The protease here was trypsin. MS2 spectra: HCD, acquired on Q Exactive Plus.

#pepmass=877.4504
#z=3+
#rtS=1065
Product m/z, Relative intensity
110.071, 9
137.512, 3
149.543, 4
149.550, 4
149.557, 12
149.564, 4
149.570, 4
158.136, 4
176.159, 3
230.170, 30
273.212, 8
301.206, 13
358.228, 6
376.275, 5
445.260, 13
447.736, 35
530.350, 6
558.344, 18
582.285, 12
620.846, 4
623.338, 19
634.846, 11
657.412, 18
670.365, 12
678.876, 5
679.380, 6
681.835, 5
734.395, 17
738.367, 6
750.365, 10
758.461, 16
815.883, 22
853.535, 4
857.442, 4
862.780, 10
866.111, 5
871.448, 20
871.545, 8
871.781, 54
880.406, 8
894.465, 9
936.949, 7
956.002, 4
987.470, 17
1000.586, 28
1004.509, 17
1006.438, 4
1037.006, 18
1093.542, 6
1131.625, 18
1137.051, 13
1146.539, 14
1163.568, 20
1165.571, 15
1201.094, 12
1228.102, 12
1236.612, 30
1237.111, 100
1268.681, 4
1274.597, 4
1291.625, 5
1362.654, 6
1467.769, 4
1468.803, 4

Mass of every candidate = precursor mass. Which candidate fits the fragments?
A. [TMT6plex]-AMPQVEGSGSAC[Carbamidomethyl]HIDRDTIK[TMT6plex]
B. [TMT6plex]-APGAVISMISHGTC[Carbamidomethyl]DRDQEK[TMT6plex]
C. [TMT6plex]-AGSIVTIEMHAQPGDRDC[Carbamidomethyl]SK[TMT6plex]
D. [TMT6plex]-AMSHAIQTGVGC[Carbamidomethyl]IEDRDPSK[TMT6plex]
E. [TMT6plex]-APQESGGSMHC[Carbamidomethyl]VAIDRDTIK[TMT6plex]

The answer is [TMT6plex]-AGSIVTIEMHAQPGDRDC[Carbamidomethyl]SK[TMT6plex], option C. Matched b and y fragment ions: 3 for A, 3 for B, 33 for C, 3 for D and 3 for E.

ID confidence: 0.99
Peaks accounted for: imm H 110.071, cleaved tag 230.170, a1 273.212, b1 301.206, b2 358.228, y1 376.275, b3 445.260, y5 2+ 447.736, a4 530.350, b4 558.344, y8 2+ 582.285, y3 623.338, b10 2+ 634.846, b5 657.412, b11 2+ 670.365, y10 2+ 681.835, b12 2+ 734.395, y4 738.367, y11 2+ 750.365, b6 758.461, y12 2+ 815.883, b7-H2O 853.535, precursor-H2O 3+ 871.448, b7 871.545, precursor-NH3 3+ 871.781, y13 2+ 880.406, y5 894.465, y14 2+ 936.949, y15 2+ 987.470, b8 1000.586, b17 2+ 1004.509, y16 2+ 1037.006, y17 2+ 1093.542, b9 1131.625, y8-NH3 1146.539, y8 1163.568, y19 2+ 1165.571, b10 1268.681, y9-NH3 1274.597, y9 1291.625, y10 1362.654, b12 1467.769